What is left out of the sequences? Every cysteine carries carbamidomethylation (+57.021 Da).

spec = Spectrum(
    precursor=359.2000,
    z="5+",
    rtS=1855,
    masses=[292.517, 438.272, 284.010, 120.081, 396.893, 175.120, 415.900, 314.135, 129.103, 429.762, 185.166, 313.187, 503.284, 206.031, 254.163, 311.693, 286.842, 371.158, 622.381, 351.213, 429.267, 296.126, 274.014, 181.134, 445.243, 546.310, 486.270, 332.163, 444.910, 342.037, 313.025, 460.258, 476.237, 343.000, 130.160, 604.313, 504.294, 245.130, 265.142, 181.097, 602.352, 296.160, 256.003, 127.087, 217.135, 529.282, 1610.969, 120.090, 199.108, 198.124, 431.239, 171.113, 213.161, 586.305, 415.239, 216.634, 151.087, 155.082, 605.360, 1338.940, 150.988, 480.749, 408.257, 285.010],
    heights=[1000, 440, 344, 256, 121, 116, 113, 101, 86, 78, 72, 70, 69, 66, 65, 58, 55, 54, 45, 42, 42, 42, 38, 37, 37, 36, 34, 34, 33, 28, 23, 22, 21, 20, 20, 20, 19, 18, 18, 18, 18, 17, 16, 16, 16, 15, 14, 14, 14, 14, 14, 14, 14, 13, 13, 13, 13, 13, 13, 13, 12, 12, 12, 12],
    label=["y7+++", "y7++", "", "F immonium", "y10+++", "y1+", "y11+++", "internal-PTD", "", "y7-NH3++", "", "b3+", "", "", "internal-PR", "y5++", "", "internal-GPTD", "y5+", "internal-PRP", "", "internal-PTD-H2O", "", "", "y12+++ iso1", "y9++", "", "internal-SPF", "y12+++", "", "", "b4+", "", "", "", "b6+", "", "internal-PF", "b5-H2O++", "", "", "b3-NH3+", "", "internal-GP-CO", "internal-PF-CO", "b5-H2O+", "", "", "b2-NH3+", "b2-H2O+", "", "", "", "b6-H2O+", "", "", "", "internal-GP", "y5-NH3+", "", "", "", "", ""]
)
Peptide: KSPFSGPTDPRPPPRR
Confidence: secure
Modified residues: none | Calculated mass: 1790.9540 Da | Protein: Transcription factor p65 (RELA, Q04206) | Location: 315-330 | Measured neutral mass: 1790.964 Da

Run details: organism=Homo sapiens. Digested with trypsin. Fragmentation was carried out by HCD.